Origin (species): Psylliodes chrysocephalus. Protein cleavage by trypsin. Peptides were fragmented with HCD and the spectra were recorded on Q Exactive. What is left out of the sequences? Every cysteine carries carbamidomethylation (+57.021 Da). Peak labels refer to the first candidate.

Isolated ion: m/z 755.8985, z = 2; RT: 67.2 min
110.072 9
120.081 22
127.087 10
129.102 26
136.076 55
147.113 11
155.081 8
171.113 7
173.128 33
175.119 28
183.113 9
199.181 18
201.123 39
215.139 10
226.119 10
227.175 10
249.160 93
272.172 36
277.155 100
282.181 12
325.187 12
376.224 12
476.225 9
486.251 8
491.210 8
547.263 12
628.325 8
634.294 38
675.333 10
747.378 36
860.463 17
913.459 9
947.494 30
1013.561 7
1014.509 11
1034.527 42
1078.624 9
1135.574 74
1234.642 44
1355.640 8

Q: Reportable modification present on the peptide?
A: Negative.

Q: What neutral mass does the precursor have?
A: 1509.782 Da, i.e. (m/z − 1.00728) × 2.

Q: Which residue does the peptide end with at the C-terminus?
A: Arginine (R)

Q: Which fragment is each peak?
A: y1 = 175.119 | y3 = 476.225 | y4 = 547.263 | y5 = 634.294 | y6 = 747.378 | y7 = 860.463 | y8 = 947.494 | y9 = 1034.527 | y10 = 1135.574 | y11 = 1234.642 | b2 = 277.155 | b3 = 376.224 | a2 = 249.160 | int. VT-CO = 173.128 | int. VT-H2O = 183.113 | int. LL-CO = 199.181 | int. VT = 201.123 | int. LL = 227.175 | imm Y = 136.076

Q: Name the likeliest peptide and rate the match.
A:
- LYVTSSLLSAWDR: confident

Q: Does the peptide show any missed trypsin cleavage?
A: No, none.